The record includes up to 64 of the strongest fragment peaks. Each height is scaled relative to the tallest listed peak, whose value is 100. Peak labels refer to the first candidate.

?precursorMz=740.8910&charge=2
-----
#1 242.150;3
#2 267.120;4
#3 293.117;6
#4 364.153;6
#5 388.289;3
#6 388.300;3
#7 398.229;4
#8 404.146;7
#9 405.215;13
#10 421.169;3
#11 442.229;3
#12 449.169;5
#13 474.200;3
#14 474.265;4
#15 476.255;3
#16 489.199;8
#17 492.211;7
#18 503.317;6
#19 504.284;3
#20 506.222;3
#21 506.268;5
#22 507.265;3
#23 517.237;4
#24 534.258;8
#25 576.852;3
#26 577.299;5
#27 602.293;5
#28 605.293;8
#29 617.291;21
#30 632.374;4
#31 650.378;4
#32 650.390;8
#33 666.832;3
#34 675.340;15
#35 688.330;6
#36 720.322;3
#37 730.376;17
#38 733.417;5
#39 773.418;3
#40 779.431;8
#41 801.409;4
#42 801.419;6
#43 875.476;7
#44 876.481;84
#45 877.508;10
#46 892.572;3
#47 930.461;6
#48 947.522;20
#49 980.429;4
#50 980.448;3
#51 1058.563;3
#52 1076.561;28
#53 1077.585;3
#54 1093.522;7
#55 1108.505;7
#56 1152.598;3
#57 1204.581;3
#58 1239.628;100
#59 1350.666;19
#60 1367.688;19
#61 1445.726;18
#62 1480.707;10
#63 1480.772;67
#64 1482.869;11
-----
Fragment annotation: 242.150 b2, 364.153 int YEA, 388.289 y3, 405.215 b3, 474.265 y8^2+, 489.199 int PEFD, 492.211 int QYEA, 503.317 y4, 504.284 int FDKI, 534.258 b4, 577.299 a5, 602.293 b10-18^2+, 605.293 b5, 617.291 int PEFDK, 632.374 y5-18, 650.390 y5, 675.340 y11-18^2+, 730.376 int PEFDKI, 779.431 y6, 876.481 y7, 947.522 y8, 1058.563 y9-18, 1076.561 y9, 1239.628 y10, 1350.666 y11-17, 1367.688 y11, 1480.772 precursor
Top candidate: LQYEAPEFDKIK
Confidence: secure
Competing matches: -
Monoisotopic mass: 1479.7609 Da | Precursor error: +4.4 ppm | Intensity explained: 73% | Bond coverage: 9 of 11 | Observed mass: 1479.767 Da

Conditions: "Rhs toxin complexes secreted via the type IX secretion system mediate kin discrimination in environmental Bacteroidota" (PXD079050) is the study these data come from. The sample was taken from Chryseobacterium nematophagum. The digesting enzyme was trypsin. The experiment used timsTOF HT as its mass spectrometer.